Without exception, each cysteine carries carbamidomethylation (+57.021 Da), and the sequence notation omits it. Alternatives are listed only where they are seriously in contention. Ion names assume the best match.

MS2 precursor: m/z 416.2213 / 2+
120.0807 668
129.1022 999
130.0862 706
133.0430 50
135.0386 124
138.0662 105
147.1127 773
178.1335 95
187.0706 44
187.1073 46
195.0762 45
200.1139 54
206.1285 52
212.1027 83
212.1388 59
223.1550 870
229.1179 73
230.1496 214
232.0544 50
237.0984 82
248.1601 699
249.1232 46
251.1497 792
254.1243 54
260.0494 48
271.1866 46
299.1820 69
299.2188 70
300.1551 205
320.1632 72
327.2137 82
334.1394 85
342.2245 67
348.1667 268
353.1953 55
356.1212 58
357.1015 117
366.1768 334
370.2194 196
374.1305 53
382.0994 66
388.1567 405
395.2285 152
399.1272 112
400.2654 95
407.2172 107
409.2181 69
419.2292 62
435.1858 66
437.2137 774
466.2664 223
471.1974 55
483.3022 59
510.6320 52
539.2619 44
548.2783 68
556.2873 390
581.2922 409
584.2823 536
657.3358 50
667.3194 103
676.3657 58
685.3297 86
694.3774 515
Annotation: F immonium 120.0807; y1-H2O 129.1022; y1-NH3 130.0862; y1 147.1127; int(DA) 187.0706; a2 223.1550; int(LD) 229.1179; y2-H2O 230.1496; y2 248.1601; int(FT) 249.1232; b2 251.1497; int(LDA) 300.1551; int(DAF) 334.1394; b3-H2O 348.1667; b3 366.1768; y3 395.2285; precursor-H2O^2 407.2172; a4 409.2181; int(DAFT) 435.1858; b4 437.2137; y4 466.2664; a5 556.2873; y5 581.2922; b5 584.2823; a6 657.3358; b6-H2O 667.3194; y6-H2O 676.3657; b6 685.3297; y6 694.3774
Sequence: HLDAFTK
Chance of being right: 0.99
Modifications: none
Elemental formula: C38H58N10O11
Error: -0.7 ppm
Share of listed intensity explained: 78%
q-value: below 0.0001
Observed mass: 830.428 Da

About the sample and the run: The sample is from Trichoplusia ni. Sample details: strain: High Five cells; material: purified recombinant human UBR4/KCMF1/CALM1 complex with copurified insect proteins; extract: HisTrap affinity and size-exclusion purification. Proteins were subjected to digestion with trypsin. The instrument in this experiment was Orbitrap Exploris 480; ions were fragmented by HCD.